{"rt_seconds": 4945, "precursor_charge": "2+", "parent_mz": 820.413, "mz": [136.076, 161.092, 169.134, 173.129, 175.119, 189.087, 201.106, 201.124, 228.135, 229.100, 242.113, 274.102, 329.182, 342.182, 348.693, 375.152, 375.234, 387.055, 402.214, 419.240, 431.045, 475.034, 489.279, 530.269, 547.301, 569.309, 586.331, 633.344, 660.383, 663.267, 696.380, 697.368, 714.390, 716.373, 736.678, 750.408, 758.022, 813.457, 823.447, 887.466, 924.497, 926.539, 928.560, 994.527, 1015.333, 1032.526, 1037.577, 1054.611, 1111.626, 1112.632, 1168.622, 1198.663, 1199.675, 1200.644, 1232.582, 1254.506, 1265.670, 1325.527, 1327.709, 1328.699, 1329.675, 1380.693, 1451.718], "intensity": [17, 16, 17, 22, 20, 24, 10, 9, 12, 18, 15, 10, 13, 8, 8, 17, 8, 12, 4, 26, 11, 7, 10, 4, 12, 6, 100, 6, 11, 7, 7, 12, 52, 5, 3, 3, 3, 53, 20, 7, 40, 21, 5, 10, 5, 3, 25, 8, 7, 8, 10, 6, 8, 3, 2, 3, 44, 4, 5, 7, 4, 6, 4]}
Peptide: TSADPMLTYLQPFR, firm
Modifications: none | Chemical formula: C74H114N18O22S | Theoretical neutral mass: 1638.8076 Da | Bonds covered: 11 of 13 | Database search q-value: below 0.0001 | Order not fixed by the main ion series: T1-S2, P12-F13
Ion assignments: 136.076 is imm. Y; 161.092 is a2; 175.119 is y1; 189.087 is b2; 242.113 is b3-H2O; 274.102 is SAD internal; 342.182 is PML internal; 375.152 is b4; 402.214 is y3-NH3; 419.240 is y3; 530.269 is y4-NH3; 547.301 is y4; 633.344 is y10++; 660.383 is y5; 823.447 is y6; 924.497 is y7; 1037.577 is y8; 1168.622 is y9; 1265.670 is y10; 1380.693 is y11

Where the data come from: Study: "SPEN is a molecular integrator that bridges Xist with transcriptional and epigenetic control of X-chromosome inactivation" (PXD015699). The sample was taken from Mus musculus. Experimental condition: material: nuclear extract; extract: GFP-trap immunoprecipitate. The peptides come from proteins digested with trypsin. Mass spectrometer: Q Exactive HF-X. Fragmentation method: HCD.